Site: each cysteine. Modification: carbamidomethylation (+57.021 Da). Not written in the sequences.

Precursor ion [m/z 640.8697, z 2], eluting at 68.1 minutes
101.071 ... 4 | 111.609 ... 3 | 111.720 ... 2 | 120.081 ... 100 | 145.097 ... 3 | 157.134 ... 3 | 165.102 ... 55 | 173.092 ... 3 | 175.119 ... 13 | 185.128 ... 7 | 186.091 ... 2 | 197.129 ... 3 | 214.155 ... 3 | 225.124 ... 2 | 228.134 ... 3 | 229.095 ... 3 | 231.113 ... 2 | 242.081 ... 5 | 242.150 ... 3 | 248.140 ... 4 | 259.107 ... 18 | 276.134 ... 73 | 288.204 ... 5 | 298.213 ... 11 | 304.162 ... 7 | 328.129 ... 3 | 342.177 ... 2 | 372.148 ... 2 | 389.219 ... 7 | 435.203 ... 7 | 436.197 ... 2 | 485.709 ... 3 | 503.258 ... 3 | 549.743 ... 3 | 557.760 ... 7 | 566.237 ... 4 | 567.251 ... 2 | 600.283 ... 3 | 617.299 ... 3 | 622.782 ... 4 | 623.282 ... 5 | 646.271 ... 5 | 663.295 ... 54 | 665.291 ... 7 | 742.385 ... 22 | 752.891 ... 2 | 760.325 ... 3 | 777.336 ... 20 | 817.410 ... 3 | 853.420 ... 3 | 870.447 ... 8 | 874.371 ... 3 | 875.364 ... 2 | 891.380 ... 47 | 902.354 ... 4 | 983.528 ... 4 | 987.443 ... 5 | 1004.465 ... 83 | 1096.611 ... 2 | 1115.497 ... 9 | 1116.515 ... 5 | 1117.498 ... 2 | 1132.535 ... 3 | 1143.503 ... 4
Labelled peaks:
175.119 y1+ +R
288.204 y2+ +I
742.385 y7+
870.447 y8+ +Q
983.528 y9+ +I
1096.611 y10+ +L
185.128 b2+ +AL
298.213 b3+ +L
853.420 y8-NH3+
157.134 a2+
101.071 imm(Q)
First choice: ALLIQPGNADIR
Conf.: good
Other possibilities: none in contention
Modified residues: none; Formula: C56H97N17O17; Error: +0.0 ppm; Matched intensity: 12%; Bond coverage: 6 of 11; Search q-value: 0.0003; Residues whose order the peaks leave open: A1-L2, P6-D10
Probable co-eluting peptide: FQLNNPMMER, charge 2, m/z 640.30; its peaks: b2+ 276.134, y2+ 304.162, b3+ 389.219, y3+ 435.203, b4+ 503.258, y5+ 663.295, y6+ 777.336, y7+ 891.380, y8+ 1004.465

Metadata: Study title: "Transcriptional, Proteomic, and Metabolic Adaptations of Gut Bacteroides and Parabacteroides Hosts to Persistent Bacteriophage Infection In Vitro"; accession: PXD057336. Enzyme used for proteolysis: trypsin. The instrument in this experiment was Orbitrap Exploris 480; ions were fragmented by HCD.